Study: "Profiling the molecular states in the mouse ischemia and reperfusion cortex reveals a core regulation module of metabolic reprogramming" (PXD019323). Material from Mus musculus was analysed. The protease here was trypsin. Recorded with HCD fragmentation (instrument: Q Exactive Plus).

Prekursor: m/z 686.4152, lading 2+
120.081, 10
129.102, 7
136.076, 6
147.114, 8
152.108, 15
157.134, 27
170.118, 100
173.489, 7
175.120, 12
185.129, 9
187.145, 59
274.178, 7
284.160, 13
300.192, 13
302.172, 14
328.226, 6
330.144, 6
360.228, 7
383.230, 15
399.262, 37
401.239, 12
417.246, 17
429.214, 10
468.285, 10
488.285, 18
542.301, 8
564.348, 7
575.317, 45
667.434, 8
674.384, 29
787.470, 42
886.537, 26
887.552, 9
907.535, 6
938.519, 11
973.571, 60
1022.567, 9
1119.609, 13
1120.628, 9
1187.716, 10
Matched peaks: 129.10 = y(1)-H2O+, 147.11 = y(1)+, 157.13 = a(2)+, 185.13 = b(2)+, 274.18 = internal K(hib)S-CO, 284.16 = internal K(hib)S-H2O, 300.19 = internal SVL, 302.17 = internal K(hib)S, 328.23 = internal LK(hib), 330.14 = internal SAGN, 360.23 = y(3)+, 383.23 = internal K(hib)SV-H2O, 399.26 = b(3)+, 401.24 = internal K(hib)SV, 417.25 = y(4)+, 468.29 = b(4)-H2O+, 488.29 = y(5)+, 575.32 = y(6)+, 674.38 = y(7)+, 787.47 = y(8)+, 886.54 = y(9)+, 973.57 = y(10)+, 1187.72 = y(11)+
What it could be: {"ALK(hib)SVLVSAGNVK": "90%"}
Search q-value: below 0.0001
Protein match: Cytoplasmic dynein 1 heavy chain 1 (Dync1h1, Q9JHU4)
Protein positions: 2090-2102